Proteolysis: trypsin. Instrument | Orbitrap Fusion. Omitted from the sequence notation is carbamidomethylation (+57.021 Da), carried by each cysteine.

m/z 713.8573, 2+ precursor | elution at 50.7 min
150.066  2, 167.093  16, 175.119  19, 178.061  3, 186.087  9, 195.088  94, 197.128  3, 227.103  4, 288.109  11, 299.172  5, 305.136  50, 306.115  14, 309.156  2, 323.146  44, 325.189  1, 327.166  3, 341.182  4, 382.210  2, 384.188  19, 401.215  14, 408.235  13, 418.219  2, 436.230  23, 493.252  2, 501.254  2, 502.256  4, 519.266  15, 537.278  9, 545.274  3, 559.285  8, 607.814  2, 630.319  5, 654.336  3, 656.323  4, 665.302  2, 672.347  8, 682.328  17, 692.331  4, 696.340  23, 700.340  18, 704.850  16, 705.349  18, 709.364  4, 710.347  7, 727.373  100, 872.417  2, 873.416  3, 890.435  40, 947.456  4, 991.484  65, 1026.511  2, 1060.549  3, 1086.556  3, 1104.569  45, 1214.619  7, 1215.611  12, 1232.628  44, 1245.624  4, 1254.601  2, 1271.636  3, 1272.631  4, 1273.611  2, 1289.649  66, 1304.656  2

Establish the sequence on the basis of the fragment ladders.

Precursor neutral mass is 1425.700 Da (m/z 713.8573, charge state 2+).

For the y series, read from the C-terminus and start from water plus a proton (19.018):
y1 175.119: +156.101 = R
y3 401.215: +226.096 = perhaps E + P (order unknown)
y5 559.285: +158.070 = perhaps A + S, or G + T (order unknown)
y6 630.319: +71.034 = A
y7 727.373: +97.054 = P
y8 890.435: +163.062 = Y
y9 991.484: +101.049 = T
y10 1104.569: +113.085 = L/I
y11 1232.628: +128.059 = Q
y12 1289.649: +57.021 = G
Subtracting the last y ion from MH+: 137.06 = H

In the b series, reading runs from the N-terminus and begins at a proton (1.007):
b2 195.088: +194.081 = perhaps G + H (order unknown)
b3 323.146: +128.058 = Q
b4 436.230: +113.084 = L/I
b5 537.278: +101.048 = T
b6 700.340: +163.062 = Y

That gives HGQLTYPA(158.070 Da)(226.096 Da)R; these steps do not settle the rest. L stands for leucine or isoleucine, which have the same mass.

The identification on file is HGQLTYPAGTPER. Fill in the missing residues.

158.070 = GT (calculated 158.069)
226.096 = PE (calculated 226.095)
Total: 1425.700 Da calculated, 1425.700 Da from the precursor.

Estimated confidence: secure
Peaks accounted for:
y1	175.12
y3	401.22
y5	559.29
y6	630.32
y7	727.37
y8	890.44
y9	991.48
y10	1104.57
y11	1232.63
y12	1289.65
b2	195.09
b3	323.15
b4	436.23
b5	537.28
b6	700.34
y3-NH3	384.19
y7-H2O	709.36
y7-NH3	710.35
y8-NH3	873.42
y10-H2O	1086.56
y11-H2O	1214.62
y11-NH3	1215.61
y11-H2O²⁺	607.81
y12-H2O	1271.64
y12-NH3	1272.63
b3-H2O	305.14
b4-H2O	418.22
b5-H2O	519.27
b6-H2O	682.33
a2	167.09
a4	408.24
a6	672.35
precursor-H2O²⁺	704.85
precursor-NH3²⁺	705.35
internal GQ	186.09
internal PE	227.10
internal GQL	299.17
internal PAGT	327.17